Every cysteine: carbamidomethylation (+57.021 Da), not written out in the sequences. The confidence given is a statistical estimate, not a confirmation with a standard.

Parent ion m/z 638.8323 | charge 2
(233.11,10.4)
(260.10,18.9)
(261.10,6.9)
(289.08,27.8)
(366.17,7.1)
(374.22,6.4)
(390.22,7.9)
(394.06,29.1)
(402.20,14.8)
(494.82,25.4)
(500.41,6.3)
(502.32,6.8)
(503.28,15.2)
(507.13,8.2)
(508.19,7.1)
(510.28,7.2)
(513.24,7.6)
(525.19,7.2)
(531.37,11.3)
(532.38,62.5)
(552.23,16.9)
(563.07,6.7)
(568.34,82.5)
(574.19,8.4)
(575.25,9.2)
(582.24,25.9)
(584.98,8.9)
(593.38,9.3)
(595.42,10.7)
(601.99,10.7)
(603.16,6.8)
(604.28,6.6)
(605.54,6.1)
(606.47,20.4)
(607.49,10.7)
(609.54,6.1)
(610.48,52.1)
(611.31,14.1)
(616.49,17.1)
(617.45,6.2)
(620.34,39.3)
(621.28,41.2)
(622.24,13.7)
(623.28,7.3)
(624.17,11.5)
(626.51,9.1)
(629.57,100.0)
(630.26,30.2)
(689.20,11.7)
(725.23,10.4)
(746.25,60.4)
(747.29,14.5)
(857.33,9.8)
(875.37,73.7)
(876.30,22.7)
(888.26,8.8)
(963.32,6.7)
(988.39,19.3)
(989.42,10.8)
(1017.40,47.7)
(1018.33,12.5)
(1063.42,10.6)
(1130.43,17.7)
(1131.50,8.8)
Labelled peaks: 260.10 [y2] | 289.08 [b2] | 374.22 [a3] | 402.20 [b3] | 494.82 [y8^2+] | 503.28 [a4] | 513.24 [b4-H2O] | 552.23 [y4] | 568.34 [y9^2+] | 629.57 [prec-H2O^2+] | 689.20 [y5] | 725.23 [b6] | 746.25 [y6] | 747.29 [y6 13C] | 857.33 [y7-H2O] | 875.37 [y7] | 876.30 [y7 13C] | 888.26 [b7] | 988.39 [y8] | 989.42 [y8 13C] | 1017.40 [b8] | 1018.33 [b8 13C] | 1130.43 [b9] | 1131.50 [b9 13C]
Shortlist:
* [Acetyl]-VFIEGHYELK | 0.75
Observed mass: 1275.650 Da

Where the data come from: Sample conditions: run type: standard; material: synthetic tryptic peptide pool. Tandem mass spectra were obtained on Orbitrap Fusion ETD by means of CID fragmentation. Fragment masses are of low resolution, good to about 0.5 m/z. Origin: chemical peptide synthesis.